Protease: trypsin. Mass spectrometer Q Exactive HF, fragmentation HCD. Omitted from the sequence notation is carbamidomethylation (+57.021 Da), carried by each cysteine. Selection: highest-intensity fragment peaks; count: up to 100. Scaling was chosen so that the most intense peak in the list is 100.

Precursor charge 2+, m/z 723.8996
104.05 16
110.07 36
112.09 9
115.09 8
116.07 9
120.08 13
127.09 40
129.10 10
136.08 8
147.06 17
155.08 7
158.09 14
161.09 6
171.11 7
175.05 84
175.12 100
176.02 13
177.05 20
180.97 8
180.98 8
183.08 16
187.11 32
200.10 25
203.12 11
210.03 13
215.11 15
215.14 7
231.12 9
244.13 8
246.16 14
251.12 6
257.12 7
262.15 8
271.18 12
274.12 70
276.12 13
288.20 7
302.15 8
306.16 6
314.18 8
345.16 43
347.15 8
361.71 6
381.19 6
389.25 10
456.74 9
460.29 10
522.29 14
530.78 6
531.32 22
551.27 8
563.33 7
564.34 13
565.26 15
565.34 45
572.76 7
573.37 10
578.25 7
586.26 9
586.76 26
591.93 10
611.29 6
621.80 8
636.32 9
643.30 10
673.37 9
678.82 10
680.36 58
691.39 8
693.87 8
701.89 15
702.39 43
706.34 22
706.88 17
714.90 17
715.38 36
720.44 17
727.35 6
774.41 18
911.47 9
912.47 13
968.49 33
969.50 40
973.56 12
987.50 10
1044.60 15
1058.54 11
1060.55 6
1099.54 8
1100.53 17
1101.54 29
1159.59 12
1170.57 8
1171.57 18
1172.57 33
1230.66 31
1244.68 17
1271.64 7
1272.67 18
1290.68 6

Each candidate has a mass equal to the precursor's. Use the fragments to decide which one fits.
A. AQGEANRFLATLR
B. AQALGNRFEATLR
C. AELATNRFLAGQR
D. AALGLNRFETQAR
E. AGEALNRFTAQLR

AQGEANRFLATLR, choice A.

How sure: 0.99
Peak labels: imm. R-NH3 112.09, imm. F 120.08, y1-NH3+ 158.09, y1+ 175.12, b2-NH3+ 183.08, b2+ 200.10, b3+ 257.12, y2-NH3+ 271.18, y2+ 288.20, y3+ 389.25, y4+ 460.29, y9++ 531.32, y5+ 573.37, parent-H2O++ 714.90, parent-NH3++ 715.38, y6+ 720.44, b7+ 727.35, b9-H2O+ 969.50, y8-NH3+ 973.56, b9+ 987.50, y9-NH3+ 1044.60, b10+ 1058.54, b11+ 1159.59, y11-NH3+ 1230.66, a12+ 1244.68, b12+ 1272.67